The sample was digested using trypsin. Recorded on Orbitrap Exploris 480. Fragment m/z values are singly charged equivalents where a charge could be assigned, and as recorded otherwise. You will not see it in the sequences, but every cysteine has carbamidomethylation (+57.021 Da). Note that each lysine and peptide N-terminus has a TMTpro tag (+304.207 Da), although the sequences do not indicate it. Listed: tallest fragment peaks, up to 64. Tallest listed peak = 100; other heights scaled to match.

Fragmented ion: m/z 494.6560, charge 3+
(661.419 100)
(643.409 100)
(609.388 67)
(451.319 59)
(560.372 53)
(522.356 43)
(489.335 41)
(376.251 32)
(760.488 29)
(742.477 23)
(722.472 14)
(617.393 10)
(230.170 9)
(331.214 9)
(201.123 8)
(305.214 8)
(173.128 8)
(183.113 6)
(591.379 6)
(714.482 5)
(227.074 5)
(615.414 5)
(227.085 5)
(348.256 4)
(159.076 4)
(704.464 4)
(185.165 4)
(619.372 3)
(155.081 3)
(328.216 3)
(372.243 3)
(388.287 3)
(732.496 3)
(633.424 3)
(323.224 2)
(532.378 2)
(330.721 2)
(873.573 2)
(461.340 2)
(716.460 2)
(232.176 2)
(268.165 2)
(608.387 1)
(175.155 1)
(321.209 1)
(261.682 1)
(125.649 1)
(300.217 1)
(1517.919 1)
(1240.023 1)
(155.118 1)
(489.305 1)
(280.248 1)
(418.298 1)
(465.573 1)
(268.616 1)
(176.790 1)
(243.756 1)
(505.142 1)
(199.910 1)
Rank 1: AIATVLSAK - 99%
Modified residues: only the fixed ones
Formula: C55[13C]14H122N12[15N]4O18
Calculated mass: 1480.9474 Da
Precursor mass error: -0.8 ppm
Matched intensity: 86%
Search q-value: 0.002
Residues the ladder does not order: none
Peak annotations:
| m/z | ion |
|---|---|
| 159.076 | int. SA |
| 173.128 | int. TV-CO |
| 183.113 | int. TV-H2O |
| 201.123 | int. TV |
| 261.682 | y2²⁺ |
| 305.214 | intact tag |
| 348.256 | a1 |
| 376.251 | b1 |
| 451.319 | y1 |
| 461.340 | a2 |
| 489.335 | b2 |
| 522.356 | y2 |
| 532.378 | a3 |
| 560.372 | b3 |
| 591.379 | y3-H2O |
| 609.388 | y3 |
| 633.424 | a4 |
| 643.409 | b4-H2O |
| 661.419 | b4 |
| 704.464 | y4-H2O |
| 722.472 | y4 |
| 732.496 | a5 |
| 742.477 | b5-H2O |
| 760.488 | b5 |
| 873.573 | b6 |